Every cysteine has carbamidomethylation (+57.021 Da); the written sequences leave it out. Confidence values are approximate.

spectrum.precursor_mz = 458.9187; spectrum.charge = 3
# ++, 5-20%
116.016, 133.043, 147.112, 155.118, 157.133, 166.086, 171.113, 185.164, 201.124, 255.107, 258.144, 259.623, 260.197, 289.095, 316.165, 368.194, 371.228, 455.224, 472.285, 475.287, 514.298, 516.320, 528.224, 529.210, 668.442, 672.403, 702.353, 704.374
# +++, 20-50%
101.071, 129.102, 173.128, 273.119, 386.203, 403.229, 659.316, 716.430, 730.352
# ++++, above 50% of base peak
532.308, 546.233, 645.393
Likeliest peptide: KEQCLALGTQVK (very strong)
Mods: only the fixed ones; Molecular formula: C58H103N17O19S; Monoisotopic mass: 1373.7337 Da; Error: +0.4 ppm; Neutral mass: 1373.734 Da; Stretches of unproven order: K1-E2, T9-V11
Marked peaks: 101.071 (imm(Q)) | 129.102 (y1-H2O) | 133.043 (imm(C(cam))) | 147.112 (y1) | 171.113 (internal LG) | 258.144 (b2) | 289.095 (internal QC) | 368.194 (b3-H2O) | 386.203 (b3) | 475.287 (y4) | 514.298 (y5-H2O) | 528.224 (b4-H2O) | 529.210 (b4-NH3) | 532.308 (y5) | 546.233 (b4) | 645.393 (y6) | 659.316 (b5) | 716.430 (y7) | 730.352 (b6)

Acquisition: Metaproteomics of free-living bacterioplankton (0.2–3 µm) during a North Sea spring phytoplankton bloom, sampled at 7 am and 9 pm on three consecutive days to resolve semi-diurnal changes, plus single morning samples six days before and four days after to capture longer-term changes. Each filter was analysed in replicate by gel fractionation LC-MS/MS. Experimental condition: organism: bacterioplankton community (unclassified bacteria); material: seawater, 0.2-3 µm filter fraction (free-living bacteria); setting: coastal North Sea, 1 m depth, spring phytoplankton bloom; time: sampling day 7; time of day: 9 pm (late); fraction: gel slice 19. Protease: trypsin. Note that the data were acquired on Q Exactive with HCD fragmentation.